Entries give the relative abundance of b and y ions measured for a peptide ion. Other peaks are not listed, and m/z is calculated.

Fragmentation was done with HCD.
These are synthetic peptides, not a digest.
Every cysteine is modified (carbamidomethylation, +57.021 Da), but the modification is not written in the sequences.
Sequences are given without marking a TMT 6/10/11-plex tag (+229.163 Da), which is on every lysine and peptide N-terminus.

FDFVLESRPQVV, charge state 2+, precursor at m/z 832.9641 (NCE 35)
217.1547 = 30 <y2>; 343.2032 = 30 <y6^2+>; 377.2386 = 280 <b1>; 442.2660 = 220 <y4>; 492.2656 = 999 <b2>; 612.3347 = 450 <b8^2+>; 639.3340 = 370 <b3>; 660.8611 = 20 <b9^2+>
685.3992 = 679 <y6>; 724.8904 = 140 <b10^2+>; 738.4024 = 539 <b4>; 774.4246 = 120 <b11^2+>; 814.4418 = 70 <y7>; 851.4865 = 360 <b5>; 927.5258 = 250 <y8>; 980.5291 = 370 <b6>
1026.5942 = 130 <y9>; 1067.5610 = 70 <b7>; 1173.6626 = 539 <y10>; 1223.6622 = 40 <b8>; 1288.6896 = 250 <y11>

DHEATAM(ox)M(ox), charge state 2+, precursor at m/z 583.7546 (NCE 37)
166.0532 = 719 <y1>; 313.0887 = 683 <y2>; 341.6715 = 596 <b4^2+>; 345.1971 = 333 <b1>; 384.1258 = 140 <y3>; 392.1954 = 543 <b5^2+>; 427.7139 = 386 <b6^2+>; 482.2561 = 561 <b2>
485.1734 = 35 <y4>; 501.2316 = 158 <b7^2+>; 611.2986 = 999 <b3>; 682.3358 = 964 <b4>; 783.3834 = 824 <b5>; 854.4205 = 701 <b6>; 1001.4559 = 88 <b7>

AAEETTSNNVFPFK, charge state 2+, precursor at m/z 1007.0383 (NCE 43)
301.2073 = 629 <b1>; 372.2444 = 470 <b2>; 376.2757 = 729 <y1>; 501.2870 = 589 <b3>; 523.3442 = 180 <y2>; 620.3969 = 999 <y3>; 630.3297 = 549 <b4>; 731.3773 = 320 <b5>
767.4653 = 250 <y4>; 832.4250 = 180 <b6>; 866.5338 = 20 <y5>; 919.4570 = 110 <b7>; 1033.4999 = 190 <b8>; 1147.5428 = 260 <b9>; 1246.6113 = 50 <b10>

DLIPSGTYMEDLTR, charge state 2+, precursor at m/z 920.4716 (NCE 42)
175.1190 = 230 <y1>; 276.1666 = 40 <y2>; 345.1971 = 999 <b1>; 389.2507 = 310 <y3>; 458.2812 = 629 <b2>; 504.2776 = 100 <y4>; 571.3653 = 250 <b3>; 633.3203 = 20 <y5>
755.4501 = 10 <b5>; 764.3607 = 20 <y6>; 812.4716 = 20 <b6>; 913.5192 = 20 <b7>; 927.4241 = 20 <y7>; 1085.4932 = 20 <y9>; 1172.5253 = 20 <y10>; 1269.5780 = 130 <y11>
1451.6925 = 10 <b11>; 1495.7461 = 20 <y13>

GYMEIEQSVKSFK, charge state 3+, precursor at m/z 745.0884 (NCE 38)
287.1917 = 384 <b1>; 376.2757 = 768 <y1>; 450.2550 = 461 <b2>; 484.3207 = 230 <y4^2+>; 523.3442 = 307 <y2>; 533.8549 = 154 <y5^2+>; 577.3709 = 307 <y6^2+>; 581.2955 = 384 <b3>
610.3762 = 768 <y3>; 641.4002 = 384 <y7^2+>; 705.9215 = 230 <y8^2+>; 710.3381 = 999 <b4>; 762.4635 = 230 <y9^2+>; 812.4445 = 307 <b10^2+>; 823.4221 = 461 <b5>; 826.9848 = 154 <y10^2+>
855.9604 = 154 <b11^2+>; 892.5051 = 154 <y11^2+>; 952.4647 = 461 <b6>; 967.6341 = 307 <y4>; 1080.5233 = 230 <b7>; 1153.7345 = 154 <y6>; 1167.5553 = 154 <b8>

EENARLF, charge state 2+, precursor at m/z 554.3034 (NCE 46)
166.0863 = 170 <y1>; 279.1703 = 80 <y2>; 359.2128 = 370 <b1>; 415.2219 = 140 <b5^2+>; 435.2714 = 30 <y3>; 488.2554 = 609 <b2>; 506.3085 = 90 <y4>; 602.2983 = 999 <b3>
620.3515 = 150 <y5>; 673.3354 = 529 <b4>; 749.3940 = 170 <y6>

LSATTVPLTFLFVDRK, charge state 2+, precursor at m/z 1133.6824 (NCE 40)
343.2543 = 819 <b1>; 376.2757 = 889 <y1>; 430.2863 = 619 <b2>; 501.3234 = 460 <b3>; 532.3768 = 999 <y2>; 602.3711 = 719 <b4>; 684.4161 = 80 <y9^2+>; 703.4188 = 909 <b5>
732.9424 = 100 <y10^2+>; 746.4722 = 80 <y4>; 802.4872 = 410 <b6>; 893.5406 = 90 <y5>; 1006.6247 = 90 <y6>; 1153.6931 = 140 <y7>; 1464.8776 = 829 <y10>; 1563.9460 = 100 <y11>
1664.9937 = 120 <y12>

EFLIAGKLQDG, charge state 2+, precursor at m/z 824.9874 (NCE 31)
359.2128 = 420 <b1>; 506.2812 = 340 <b2>; 609.3865 = 210 <b7^2+>; 619.3653 = 460 <b3>; 665.9286 = 280 <b8^2+>; 729.9579 = 300 <b9^2+>; 732.4493 = 380 <b4>; 787.4713 = 999 <b10^2+>
789.4668 = 70 <y5>; 803.4865 = 360 <b5>; 846.4882 = 280 <y6>; 917.5254 = 330 <y7>; 1030.6094 = 210 <y8>; 1143.6935 = 110 <y9>; 1290.7620 = 100 <y10>

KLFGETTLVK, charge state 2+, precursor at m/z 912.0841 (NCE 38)
376.2757 = 999 <y1>; 475.3441 = 420 <y2>; 517.3259 = 70 <b5^2+>; 567.8498 = 120 <b6^2+>; 587.4281 = 769 <b1>; 588.4282 = 300 <y3>; 618.3737 = 270 <b7^2+>; 618.8737 = 80 <y9^2+>
674.9156 = 110 <b8^2+>; 689.4759 = 160 <y4>; 700.5121 = 300 <b2>; 724.4499 = 30 <b9^2+>; 790.5236 = 180 <y5>; 847.5806 = 230 <b3>; 904.6021 = 100 <b4>; 919.5662 = 40 <y6>
976.5876 = 190 <y7>; 1033.6447 = 230 <b5>; 1123.6560 = 170 <y8>; 1134.6923 = 130 <b6>; 1235.7400 = 200 <b7>; 1236.7401 = 230 <y9>; 1348.8241 = 210 <b8>; 1447.8925 = 160 <b9>

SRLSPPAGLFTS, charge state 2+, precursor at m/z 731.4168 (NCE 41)
106.0499 = 20 <y1>; 207.0975 = 180 <y2>; 317.2022 = 30 <b1>; 354.1660 = 10 <y3>; 434.2661 = 200 <b6^2+>; 469.7847 = 230 <b7^2+>; 473.3033 = 110 <b2>; 498.2954 = 999 <b8^2+>
554.8375 = 420 <b9^2+>; 586.3874 = 30 <b3>; 628.3716 = 130 <b10^2+>; 673.4194 = 120 <b4>; 678.8955 = 10 <b11^2+>; 692.3614 = 20 <y7>; 789.4141 = 100 <y8>; 867.5250 = 20 <b6>
938.5621 = 80 <b7>; 995.5836 = 859 <b8>; 1108.6676 = 220 <b9>; 1145.6313 = 10 <y11>; 1255.7361 = 20 <b10>

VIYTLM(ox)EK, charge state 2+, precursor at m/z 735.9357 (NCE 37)
329.2386 = 999 <b1>; 376.2757 = 340 <y1>; 442.3227 = 589 <b2>; 505.3183 = 220 <y2>; 605.3860 = 300 <b3>; 652.3537 = 40 <y3>; 706.4337 = 340 <b4>; 765.4378 = 20 <y4>
819.5178 = 160 <b5>; 866.4855 = 20 <y5>; 966.5532 = 150 <b6>; 1029.5488 = 30 <y6>; 1142.6328 = 20 <y7>